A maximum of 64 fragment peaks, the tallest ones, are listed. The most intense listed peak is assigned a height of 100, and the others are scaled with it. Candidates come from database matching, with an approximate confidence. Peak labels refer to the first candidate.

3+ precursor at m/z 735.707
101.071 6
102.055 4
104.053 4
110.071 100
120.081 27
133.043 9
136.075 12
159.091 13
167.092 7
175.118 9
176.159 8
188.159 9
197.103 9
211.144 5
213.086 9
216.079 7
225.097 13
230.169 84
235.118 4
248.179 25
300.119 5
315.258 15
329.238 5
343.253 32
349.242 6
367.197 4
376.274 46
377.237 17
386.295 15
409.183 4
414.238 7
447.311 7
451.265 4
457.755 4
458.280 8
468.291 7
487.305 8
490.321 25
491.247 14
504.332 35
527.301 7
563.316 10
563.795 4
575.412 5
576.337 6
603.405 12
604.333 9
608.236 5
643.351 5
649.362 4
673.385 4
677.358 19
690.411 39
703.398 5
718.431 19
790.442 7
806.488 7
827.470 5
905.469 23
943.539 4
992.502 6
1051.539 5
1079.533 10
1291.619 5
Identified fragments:
* 101.071 = Imm-Q
* 110.071 = Imm-H
* 120.081 = Imm-F
* 159.091 = Imm-W
* 197.103 = SH-CO internal
* 213.086 = PD internal
* 225.097 = SH internal
* 230.169 = cleaved tag
* 300.119 = SPD internal
* 349.242 = a(1)
* 376.274 = y(1)
* 377.237 = b(1)
* 414.238 = y(4)^2
* 457.755 = y(5)^2
* 487.305 = y(2)-NH3
* 504.332 = y(2)
* 563.316 = b(2)
* 563.795 = y(7)^2
* 649.362 = a(3)
* 673.385 = y(3)-NH3
* 677.358 = b(3)
* 690.411 = y(3)
* 790.442 = b(4)
* 827.470 = y(4)
* 905.469 = b(5)
* 992.502 = b(6)
* 1051.539 = a(7)
* 1079.533 = b(7)
* 1291.619 = b(9)
Best hit: (+229.16)-FWNLDSSPDSHWQK(+229.16) - firm, 99%
Mods: a TMT 6/10/11-plex tag on the N-terminus and a TMT 6/10/11-plex tag on K14
Formula: C96[13C]8H147N23[15N]2O28
Calculated mass: 2204.1056 Da
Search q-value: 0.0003
From protein: WD repeat-containing protein 62 (WDR62, O43379)
Residues: 439-452
Organism: Homo sapiens
Neutral mass: 2204.099 Da
Residues the ladder does not order: P8-D9

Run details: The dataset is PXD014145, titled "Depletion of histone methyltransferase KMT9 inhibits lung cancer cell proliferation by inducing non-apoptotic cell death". Sampled organism(s): Homo sapiens. Sample details: strain: A549; material: cells; time: 3 days after transfection; medium: DMEM with 10% fetal calf serum; mixed conditions: siControl and siKMT9alpha knock-down, 4 replicates each. Proteins were proteolysed with trypsin. The mass spectrometer used was Q Exactive, with HCD as the fragmentation method.